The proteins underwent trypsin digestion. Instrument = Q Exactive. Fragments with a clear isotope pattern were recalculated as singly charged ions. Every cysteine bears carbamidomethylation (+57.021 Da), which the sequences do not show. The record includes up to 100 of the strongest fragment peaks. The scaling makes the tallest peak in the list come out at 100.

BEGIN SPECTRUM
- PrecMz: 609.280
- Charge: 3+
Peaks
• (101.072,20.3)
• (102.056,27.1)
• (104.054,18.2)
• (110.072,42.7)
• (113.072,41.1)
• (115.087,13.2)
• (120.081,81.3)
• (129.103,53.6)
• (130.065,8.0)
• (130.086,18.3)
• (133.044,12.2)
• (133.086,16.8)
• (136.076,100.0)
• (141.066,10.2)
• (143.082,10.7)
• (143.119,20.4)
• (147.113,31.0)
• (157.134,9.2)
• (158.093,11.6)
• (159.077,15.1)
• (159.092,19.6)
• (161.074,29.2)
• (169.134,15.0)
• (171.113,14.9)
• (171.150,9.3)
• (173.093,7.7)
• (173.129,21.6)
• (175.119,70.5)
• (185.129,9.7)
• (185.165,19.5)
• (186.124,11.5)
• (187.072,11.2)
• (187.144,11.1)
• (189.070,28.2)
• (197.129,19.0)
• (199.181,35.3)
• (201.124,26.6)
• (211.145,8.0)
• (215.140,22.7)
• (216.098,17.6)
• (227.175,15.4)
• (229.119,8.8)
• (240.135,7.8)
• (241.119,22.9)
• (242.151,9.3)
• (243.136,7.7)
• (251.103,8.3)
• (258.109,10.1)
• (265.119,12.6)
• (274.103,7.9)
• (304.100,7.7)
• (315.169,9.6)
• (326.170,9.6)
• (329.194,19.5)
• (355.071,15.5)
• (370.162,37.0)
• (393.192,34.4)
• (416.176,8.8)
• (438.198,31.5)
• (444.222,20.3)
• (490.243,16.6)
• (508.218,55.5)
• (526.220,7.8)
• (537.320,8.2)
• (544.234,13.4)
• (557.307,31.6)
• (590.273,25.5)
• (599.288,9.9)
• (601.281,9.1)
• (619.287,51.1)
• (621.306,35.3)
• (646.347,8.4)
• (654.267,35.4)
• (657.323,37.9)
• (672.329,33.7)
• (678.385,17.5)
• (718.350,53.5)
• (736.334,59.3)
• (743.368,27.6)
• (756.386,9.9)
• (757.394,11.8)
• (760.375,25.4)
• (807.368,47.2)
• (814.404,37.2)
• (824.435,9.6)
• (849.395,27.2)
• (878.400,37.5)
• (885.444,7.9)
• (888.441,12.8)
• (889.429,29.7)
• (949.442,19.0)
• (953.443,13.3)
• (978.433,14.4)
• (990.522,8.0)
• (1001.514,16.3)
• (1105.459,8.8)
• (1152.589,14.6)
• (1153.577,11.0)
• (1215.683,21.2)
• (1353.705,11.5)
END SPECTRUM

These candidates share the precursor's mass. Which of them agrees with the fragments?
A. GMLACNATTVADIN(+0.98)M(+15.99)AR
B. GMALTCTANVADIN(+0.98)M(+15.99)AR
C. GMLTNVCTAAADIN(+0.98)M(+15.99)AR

Candidate C. Match counts for b and y ions: 7 for A, 7 for B and 9 for C.

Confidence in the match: confident
Peak identities: 175.119 [y1], 736.334 [y6], 508.218 [y4], 807.368 [y7], 878.400 [y8], 814.404 [y8-CH4SO], 621.306 [y5], 393.192 [y3], 672.329 [y6-CH4SO], 557.307 [y5-CH4SO], 161.074 [a2], 189.070 [b2], 743.368 [y7-CH4SO], 590.273 [y16 3+], 444.222 [y4-CH4SO], 329.194 [y3-CH4SO], 949.442 [y9], 104.054 [immonium M], 133.044 [immonium C(cam)], 158.093 [y1-NH3], 258.109 [int(AAD)], 599.288 [b6-NH3], 315.169 [int(TNV)], 885.444 [y9-CH4SO]